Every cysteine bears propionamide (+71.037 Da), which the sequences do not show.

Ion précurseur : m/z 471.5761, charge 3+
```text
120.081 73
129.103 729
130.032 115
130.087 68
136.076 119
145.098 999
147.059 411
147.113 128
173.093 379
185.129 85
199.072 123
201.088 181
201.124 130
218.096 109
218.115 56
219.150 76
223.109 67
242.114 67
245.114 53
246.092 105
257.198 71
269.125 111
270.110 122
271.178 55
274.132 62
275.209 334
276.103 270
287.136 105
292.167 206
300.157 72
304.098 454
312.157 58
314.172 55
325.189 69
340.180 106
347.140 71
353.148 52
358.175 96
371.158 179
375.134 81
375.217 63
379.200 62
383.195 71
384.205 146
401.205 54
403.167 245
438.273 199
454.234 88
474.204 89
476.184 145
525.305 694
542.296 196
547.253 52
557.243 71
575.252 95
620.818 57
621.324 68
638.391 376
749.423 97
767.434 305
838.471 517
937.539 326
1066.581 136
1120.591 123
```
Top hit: TACEVAEISYKK
Confidence: very strong, 99%
Could also be: none in contention
Formula: C61H101N15O21S | Monoisotopic mass: 1411.7017 Da | Precursor error: +3.4 ppm | Bonds covered: 10 of 11 | Neutral mass: 1411.706 Da | Residues whose order the peaks leave open: T1-A2
Fragment annotation: 147.11 = y1; 275.21 = y2; 438.27 = y3; 525.31 = y4; 638.39 = y5; 767.43 = y6; 838.47 = y7; 937.54 = y8; 1066.58 = y9; 620.82 = y10 2+; 173.09 = b2; 347.14 = b3; 476.18 = b4; 575.25 = b5; 129.10 = y1-H2O; 130.09 = y1-NH3; 257.20 = y2-H2O; 749.42 = y6-H2O; 375.22 = y6-H2O 2+; 557.24 = b5-H2O; 145.10 = a2; 547.25 = a5; 201.09 = int AE; 201.12 = int IS; 218.10 = int AC-CO; 246.09 = int AC; 276.10 = int CE-CO; 292.17 = int YK; 300.16 = int EVA; 304.10 = int CE; 314.17 = int AEI; 375.13 = int ACE; 379.20 = int SYK; 401.21 = int AEIS; 403.17 = int CEV; 474.20 = int ACEV; 136.08 = imm. Y; 621.32 = y10 2+ isotope

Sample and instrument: In vitro ubiquitinated recombinant DMC1 reduced with DTT, alkylated with acrylamide, FASP trypsin digestion; nanoLC (EASY-nLC 1200, C18) on Orbitrap Fusion Lumos, data-dependent HCD MS/MS. The sample: organism: Arabidopsis thaliana; material: recombinant DMC1 protein purified from Escherichia coli; treatment: in vitro ubiquitination assay. Protease for the digest: trypsin. The experiment used Orbitrap Fusion Lumos as its mass spectrometer.